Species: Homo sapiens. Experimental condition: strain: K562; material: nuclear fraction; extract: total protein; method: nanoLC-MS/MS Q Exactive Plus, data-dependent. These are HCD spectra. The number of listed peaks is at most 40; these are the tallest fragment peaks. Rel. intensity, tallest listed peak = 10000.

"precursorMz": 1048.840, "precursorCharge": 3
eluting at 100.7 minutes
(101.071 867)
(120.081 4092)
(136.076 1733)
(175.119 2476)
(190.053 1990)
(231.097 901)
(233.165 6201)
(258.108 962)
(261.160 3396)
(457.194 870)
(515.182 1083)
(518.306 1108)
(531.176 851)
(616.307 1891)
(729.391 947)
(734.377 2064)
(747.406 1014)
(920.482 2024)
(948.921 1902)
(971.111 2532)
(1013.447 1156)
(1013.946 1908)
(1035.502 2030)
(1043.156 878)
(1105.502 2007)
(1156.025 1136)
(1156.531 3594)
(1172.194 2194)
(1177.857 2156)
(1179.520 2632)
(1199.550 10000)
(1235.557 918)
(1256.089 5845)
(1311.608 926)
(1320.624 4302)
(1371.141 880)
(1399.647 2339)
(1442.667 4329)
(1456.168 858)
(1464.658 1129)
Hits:
  LFSGTQISTIAESEDSQESVDSVTDSQKR	90%
Modifications: none | Formula: C129H210N36O55 | Bond coverage: 12 of 28 | Observed mass: 3143.498 Da
Interpreted peaks:
(101.071 867) [Imm-Q]
(120.081 4092) [Imm-F]
(136.076 1733) [?]
(175.119 2476) [y1]
(190.053 1990) [?]
(231.097 901) [?]
(233.165 6201) [a2]
(258.108 962) [QE internal]
(261.160 3396) [b2]
(457.194 870) [?]
(515.182 1083) [?]
(518.306 1108) [y4]
(531.176 851) [?]
(616.307 1891) [b6-H2O]
(729.391 947) [b7-H2O]
(734.377 2064) [y6]
(747.406 1014) [b7]
(920.482 2024) [y8]
(948.921 1902) [y17^2]
(971.111 2532) [?]
(1013.447 1156) [y18^2]
(1013.946 1908) [y18^2 isotope]
(1035.502 2030) [y9]
(1043.156 878) [precursor-NH3^3]
(1105.502 2007) [y20^2]
(1156.025 1136) [y21^2]
(1156.531 3594) [?]
(1172.194 2194) [?]
(1177.857 2156) [?]
(1179.520 2632) [?]
(1199.550 10000) [y22^2]
(1235.557 918) [?]
(1256.089 5845) [y23^2]
(1311.608 926) [y24-NH3^2]
(1320.624 4302) [?]
(1371.141 880) [?]
(1399.647 2339) [?]
(1442.667 4329) [y27^2]
(1456.168 858) [?]
(1464.658 1129) [?]